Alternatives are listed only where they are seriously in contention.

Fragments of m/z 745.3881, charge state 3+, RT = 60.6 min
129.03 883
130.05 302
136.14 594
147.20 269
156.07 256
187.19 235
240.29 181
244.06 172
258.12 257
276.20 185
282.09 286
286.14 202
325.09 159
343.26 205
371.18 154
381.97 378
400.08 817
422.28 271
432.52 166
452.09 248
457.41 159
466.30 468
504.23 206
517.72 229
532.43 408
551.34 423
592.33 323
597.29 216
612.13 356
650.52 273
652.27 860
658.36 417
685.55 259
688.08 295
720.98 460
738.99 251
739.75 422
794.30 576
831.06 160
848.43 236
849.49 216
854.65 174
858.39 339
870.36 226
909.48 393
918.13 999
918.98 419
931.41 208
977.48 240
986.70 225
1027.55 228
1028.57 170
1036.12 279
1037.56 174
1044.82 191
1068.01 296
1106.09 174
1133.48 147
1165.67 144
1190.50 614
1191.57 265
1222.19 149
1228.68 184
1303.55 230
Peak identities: {"422.28": "y3", "276.20": "y4^2", "858.39": "y7", "1133.48": "y9", "1190.50": "y10", "1303.55": "y11", "652.27": "y11^2", "720.98": "y12^2", "918.13": "y16^2", "986.70": "y17^2", "658.36": "y17^3", "400.08": "b3", "794.30": "b7", "931.41": "b8", "466.30": "b8^2", "1044.82": "b18^2", "129.03": "y1-H2O", "258.12": "y2-NH3", "977.48": "y17-H2O^2", "551.34": "b10^2 or y4", "1191.57": "y10 iso1"}
Rank 1: FDHPALLHLGFQGLHEFQK - 99%
Formula: C106H152N28O26
Calculated mass: 2233.1433 Da
Precursor error: -0.4 ppm
Cleavages seen: 10 of 18
Residues the ladder does not order: F1-D2, P4-L7, F11-Q12, G13-H15, F17-Q18

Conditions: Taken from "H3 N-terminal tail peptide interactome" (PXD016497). The biological source of the sample is Xenopus laevis. Experimental condition: material: egg extract; extract: biotinylated H3.3 N-terminal tail peptide pull-down, streptavidin beads. The protein sample was treated with trypsin for digestion. Fragmentation: HCD; instrument: Orbitrap Fusion. Fragments were measured at unit resolution, so match them within 0.5 m/z.